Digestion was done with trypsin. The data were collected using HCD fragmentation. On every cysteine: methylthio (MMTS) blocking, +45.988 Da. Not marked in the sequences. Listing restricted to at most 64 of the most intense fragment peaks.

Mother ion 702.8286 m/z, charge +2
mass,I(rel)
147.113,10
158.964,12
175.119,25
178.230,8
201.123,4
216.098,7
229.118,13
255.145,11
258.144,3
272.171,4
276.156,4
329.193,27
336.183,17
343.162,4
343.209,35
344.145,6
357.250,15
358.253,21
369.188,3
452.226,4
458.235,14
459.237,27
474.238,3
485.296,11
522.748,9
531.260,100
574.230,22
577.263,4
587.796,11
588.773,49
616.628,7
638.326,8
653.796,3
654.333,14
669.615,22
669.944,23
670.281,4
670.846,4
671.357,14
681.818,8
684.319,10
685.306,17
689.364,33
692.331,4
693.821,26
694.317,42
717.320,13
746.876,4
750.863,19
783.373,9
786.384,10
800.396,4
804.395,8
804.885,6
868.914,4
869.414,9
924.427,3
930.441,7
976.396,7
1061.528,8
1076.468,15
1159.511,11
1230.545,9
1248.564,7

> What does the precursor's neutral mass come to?
Take the m/z, subtract 1.00728, multiply what remains by 2, and you get 1403.643 Da.

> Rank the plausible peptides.
VEDNFEGERPGR, 99%

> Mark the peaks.
175.119 (y1), 201.123 (a2), 229.118 (b2), 329.193 (y3), 336.183 (y6++), 344.145 (b3), 474.238 (y8++), 485.296 (y4), 522.748 (y9-NH3++), 531.260 (y9++), 588.773 (y10++), 654.333 (y6-NH3), 671.357 (y6), 693.821 (prec-H2O++), 694.317 (prec-NH3++), 783.373 (y7-NH3), 800.396 (y7), 930.441 (y8-NH3), 1076.468 (b9), 1159.511 (y10-NH3), 1230.545 (b11)

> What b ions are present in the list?
b2, b3, b9 and b11.